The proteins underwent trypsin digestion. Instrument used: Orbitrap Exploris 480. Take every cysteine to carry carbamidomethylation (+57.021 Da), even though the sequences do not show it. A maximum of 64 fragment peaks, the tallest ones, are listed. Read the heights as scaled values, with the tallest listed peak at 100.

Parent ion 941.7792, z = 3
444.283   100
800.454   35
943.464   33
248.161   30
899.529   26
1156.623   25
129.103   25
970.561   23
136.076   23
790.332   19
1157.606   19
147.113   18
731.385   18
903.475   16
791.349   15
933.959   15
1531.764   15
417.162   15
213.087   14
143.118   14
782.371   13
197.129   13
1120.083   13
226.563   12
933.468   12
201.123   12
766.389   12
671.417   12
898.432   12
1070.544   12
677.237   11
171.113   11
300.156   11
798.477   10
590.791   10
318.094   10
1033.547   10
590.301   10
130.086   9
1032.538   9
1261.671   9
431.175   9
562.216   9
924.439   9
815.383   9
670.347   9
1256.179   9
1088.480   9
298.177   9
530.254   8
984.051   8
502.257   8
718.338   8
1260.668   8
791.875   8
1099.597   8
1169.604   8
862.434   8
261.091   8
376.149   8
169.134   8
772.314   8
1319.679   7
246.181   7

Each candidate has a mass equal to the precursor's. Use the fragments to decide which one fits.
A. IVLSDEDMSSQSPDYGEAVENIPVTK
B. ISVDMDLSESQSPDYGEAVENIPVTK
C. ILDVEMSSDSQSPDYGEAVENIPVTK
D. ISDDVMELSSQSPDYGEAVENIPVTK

Best fit: D
For the b and y ions, the match counts are 12 for A, 13 for B, 12 for C and 16 for D.

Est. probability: 0.99
Matched peaks: y1-H2O = 129.103 | y1-NH3 = 130.086 | imm. Y = 136.076 | int(AV-CO) = 143.118 | y1 = 147.113 | int(PV-CO) = 169.134 | int(AV) = 171.113 | int(PV) = 197.129 | b2 = 201.123 | int(PD) = 213.087 | y2 = 248.161 | int(ME) = 261.091 | int(PVT) = 298.177 | int(EAV) = 300.156 | int(SDD) = 318.094 | int(PDY) = 376.149 | int(SDDV) = 417.162 | b4 = 431.175 | y4 = 444.283 | b5 = 530.254 | int(PDYGE) = 562.216 | y6 = 671.417 | y14 2+ = 766.389 | b7-H2O = 772.314 | b7 = 790.332 | y7 = 800.454 | y8 = 899.529 | y9 = 970.561 | y10 = 1099.597 | y11 = 1156.623 | y12 = 1319.679 | y14 = 1531.764